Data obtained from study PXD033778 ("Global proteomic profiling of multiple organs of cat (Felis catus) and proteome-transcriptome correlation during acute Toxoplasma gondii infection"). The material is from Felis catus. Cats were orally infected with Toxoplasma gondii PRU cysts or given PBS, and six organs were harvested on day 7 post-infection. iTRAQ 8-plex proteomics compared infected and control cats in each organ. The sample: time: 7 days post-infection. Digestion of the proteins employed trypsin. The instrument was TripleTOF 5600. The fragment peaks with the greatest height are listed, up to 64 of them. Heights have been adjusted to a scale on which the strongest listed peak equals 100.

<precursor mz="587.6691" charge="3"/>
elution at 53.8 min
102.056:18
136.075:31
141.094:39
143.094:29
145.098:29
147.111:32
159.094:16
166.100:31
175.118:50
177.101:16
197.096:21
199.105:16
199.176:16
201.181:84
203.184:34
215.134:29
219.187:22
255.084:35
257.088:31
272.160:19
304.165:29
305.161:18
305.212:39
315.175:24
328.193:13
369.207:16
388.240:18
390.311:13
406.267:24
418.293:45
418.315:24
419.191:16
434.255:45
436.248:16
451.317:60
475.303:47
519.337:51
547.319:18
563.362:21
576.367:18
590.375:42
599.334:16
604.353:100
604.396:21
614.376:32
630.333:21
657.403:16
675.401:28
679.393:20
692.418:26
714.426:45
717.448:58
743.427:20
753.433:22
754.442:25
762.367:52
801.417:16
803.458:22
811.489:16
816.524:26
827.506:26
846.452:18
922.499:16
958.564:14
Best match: [iTRAQ8plex]-ELQQMLGQLAGLR
Estimated confidence: 99%
Modifications: an iTRAQ 8-plex tag on the N-terminus | Mass error: -3.8 ppm | Matched intensity: 22% | Precursor neutral mass: 1759.985 Da | Residues whose order the peaks leave open: L2-Q3, Q8-L12
Peak assignments:
102.056 immonium E
175.118 y1
305.212 tag ion
328.193 y3-NH3
406.267 a1
434.255 b1
519.337 a2
599.334 y11-NH3²⁺
657.403 y6
675.401 b3
714.426 y7
803.458 b4
827.506 y8
958.564 y9